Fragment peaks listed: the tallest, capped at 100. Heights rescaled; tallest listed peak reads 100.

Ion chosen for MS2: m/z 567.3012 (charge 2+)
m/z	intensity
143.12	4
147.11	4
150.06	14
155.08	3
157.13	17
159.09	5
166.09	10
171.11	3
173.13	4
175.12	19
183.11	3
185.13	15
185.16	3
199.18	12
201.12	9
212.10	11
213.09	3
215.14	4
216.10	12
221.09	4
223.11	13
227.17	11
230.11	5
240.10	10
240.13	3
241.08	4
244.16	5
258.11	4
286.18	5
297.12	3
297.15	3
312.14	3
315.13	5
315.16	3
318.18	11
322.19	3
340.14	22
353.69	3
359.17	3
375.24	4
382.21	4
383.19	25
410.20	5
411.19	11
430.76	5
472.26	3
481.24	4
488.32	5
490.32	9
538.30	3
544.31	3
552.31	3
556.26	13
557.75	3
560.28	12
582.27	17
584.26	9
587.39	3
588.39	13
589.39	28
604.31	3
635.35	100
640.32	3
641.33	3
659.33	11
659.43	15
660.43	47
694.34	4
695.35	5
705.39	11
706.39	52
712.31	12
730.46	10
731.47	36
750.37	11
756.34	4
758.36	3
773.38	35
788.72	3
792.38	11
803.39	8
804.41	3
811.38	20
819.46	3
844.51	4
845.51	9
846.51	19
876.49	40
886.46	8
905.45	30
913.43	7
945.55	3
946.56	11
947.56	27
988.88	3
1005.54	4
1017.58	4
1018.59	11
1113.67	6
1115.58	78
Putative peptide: QEGLAPYLSR (prob. 0.99)
Modifications: none
Formula: C50H80N14O16
Error: +0.2 ppm
Cleavages seen: 8 of 9
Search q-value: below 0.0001
Protein match: Bifunctional ligase/repressor BirA (birA, P06709)
Position in protein: 255-264
Precursor neutral mass: 1132.588 Da
Fragment matches: 175.12 y1, 375.24 y3, 538.30 y4, 635.35 y5, 318.18 y5++, 706.39 y6, 353.69 y6++, 819.46 y7, 876.49 y8, 1005.54 y9, 258.11 b2, 315.13 b3, 240.10 b2-H2O, 241.08 b2-NH3, 297.12 b3-H2O, 410.20 b4-H2O, 411.19 b4-NH3, 481.24 b5-H2O, 230.11 a2

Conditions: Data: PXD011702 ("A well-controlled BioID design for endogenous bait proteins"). The sample was prepared from Homo sapiens. Sample details: strain: HCT116; material: cells; treatment: doxorubicin and biotin; dose: doxorubicin 1 µM; biotin 50 µM; time: 24 h; medium: McCoy's 5A with dialyzed FBS; extract: streptavidin enrichment of biotinylated proteins. The protease here was trypsin. The mass spectrometer used for acquisition was Q Exactive. Peaks come from MaxQuant's processed lists, in which most multiply charged fragments are given as 1+.